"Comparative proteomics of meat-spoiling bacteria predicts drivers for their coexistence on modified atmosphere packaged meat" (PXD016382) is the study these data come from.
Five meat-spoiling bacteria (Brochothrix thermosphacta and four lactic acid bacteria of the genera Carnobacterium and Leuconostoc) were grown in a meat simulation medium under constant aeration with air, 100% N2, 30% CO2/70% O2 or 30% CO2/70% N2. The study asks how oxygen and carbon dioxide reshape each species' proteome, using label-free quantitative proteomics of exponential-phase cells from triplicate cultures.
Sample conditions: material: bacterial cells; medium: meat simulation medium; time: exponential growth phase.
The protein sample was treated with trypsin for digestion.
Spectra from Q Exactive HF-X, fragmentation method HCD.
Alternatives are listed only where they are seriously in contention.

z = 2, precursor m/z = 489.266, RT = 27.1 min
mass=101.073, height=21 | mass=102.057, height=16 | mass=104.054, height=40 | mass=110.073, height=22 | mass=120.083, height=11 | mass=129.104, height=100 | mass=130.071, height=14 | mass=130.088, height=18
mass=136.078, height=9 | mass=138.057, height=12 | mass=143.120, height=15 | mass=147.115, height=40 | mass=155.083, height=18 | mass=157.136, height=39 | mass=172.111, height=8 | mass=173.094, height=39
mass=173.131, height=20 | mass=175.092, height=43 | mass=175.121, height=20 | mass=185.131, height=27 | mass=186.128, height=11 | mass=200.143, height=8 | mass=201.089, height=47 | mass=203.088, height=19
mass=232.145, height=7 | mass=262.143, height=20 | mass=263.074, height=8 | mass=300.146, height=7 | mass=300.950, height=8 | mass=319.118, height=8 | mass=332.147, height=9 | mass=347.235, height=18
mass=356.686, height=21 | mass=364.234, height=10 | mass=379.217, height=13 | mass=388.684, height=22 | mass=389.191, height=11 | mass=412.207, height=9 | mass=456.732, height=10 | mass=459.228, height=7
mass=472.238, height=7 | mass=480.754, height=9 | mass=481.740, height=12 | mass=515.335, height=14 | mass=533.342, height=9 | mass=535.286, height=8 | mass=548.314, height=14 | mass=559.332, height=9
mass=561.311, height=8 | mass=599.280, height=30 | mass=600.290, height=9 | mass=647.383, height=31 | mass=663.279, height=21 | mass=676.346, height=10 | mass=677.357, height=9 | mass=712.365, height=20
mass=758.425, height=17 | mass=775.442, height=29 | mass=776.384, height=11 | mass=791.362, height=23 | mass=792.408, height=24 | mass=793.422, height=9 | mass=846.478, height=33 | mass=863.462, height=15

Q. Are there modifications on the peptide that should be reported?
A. Modifications to report: none.

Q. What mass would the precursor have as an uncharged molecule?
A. Evaluating 2 × (m/z − 1.00728) gives 976.517 Da.

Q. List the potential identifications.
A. MAQNSVTVK, probability 0.99

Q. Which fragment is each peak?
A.
y1-18 129.104
a2 175.092
imm(M) 104.054
y1 147.115
y8 846.478
y6 647.383
y7 775.442
imm(Q) 101.073
b2 203.088
y1-17 130.088
y3 347.235
y7-18^2+ 379.217
y5 533.342
prec-17^2+ 480.754

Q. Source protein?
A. HPr kinase/phosphorylase (hprK, A0AB35FYP4, Leuconostoc gelidum), residues 1 to 9.

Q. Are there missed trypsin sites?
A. No site was missed.

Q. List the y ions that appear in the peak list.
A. y1, y3, y5, y6, y7 and y8.